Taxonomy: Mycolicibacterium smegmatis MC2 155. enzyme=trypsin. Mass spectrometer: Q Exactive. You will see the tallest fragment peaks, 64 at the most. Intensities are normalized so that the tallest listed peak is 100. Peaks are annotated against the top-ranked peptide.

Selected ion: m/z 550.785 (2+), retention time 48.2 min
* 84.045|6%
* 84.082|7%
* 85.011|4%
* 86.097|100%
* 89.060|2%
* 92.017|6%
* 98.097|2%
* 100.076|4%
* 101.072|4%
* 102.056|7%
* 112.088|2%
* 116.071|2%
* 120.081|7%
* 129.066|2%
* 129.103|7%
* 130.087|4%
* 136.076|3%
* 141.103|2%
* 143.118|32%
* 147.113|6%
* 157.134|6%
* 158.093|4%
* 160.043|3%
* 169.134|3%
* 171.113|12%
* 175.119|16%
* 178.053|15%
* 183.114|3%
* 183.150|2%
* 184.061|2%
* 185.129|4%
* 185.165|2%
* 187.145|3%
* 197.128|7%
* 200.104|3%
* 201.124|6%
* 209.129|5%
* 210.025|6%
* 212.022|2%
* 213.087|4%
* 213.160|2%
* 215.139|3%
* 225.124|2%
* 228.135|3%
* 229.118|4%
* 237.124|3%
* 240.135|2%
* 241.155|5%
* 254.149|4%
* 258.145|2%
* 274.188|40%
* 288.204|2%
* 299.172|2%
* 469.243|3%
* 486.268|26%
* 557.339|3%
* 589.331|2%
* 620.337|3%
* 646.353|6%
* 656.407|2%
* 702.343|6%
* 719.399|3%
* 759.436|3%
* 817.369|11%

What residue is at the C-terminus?
Arginine, written R.

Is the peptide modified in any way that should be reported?
No, there is none to report.

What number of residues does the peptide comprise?
Residues: 10.

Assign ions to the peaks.
86.097	immonium L/I
274.188	y2
143.118	a2
486.268	y4
175.119	y1
171.113	b2
817.369	y7
201.124	internal ID-CO
702.343	y6
229.118	internal ID
213.087	internal DP
158.093	y1-NH3
469.243	y4-NH3
112.088	immonium R-NH3

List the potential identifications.
GLIDTDPDVR
Assignment confidence: firm, 99%

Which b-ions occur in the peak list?
b2.

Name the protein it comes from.
DNA polymerase III subunit alpha (dnaE1, I7FDH2), residues 518 to 527.

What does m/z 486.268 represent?
The peak at m/z 486.268 is y4: the last 4 residues (PDVR), charge 1+.

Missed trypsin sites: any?
Zero missed sites.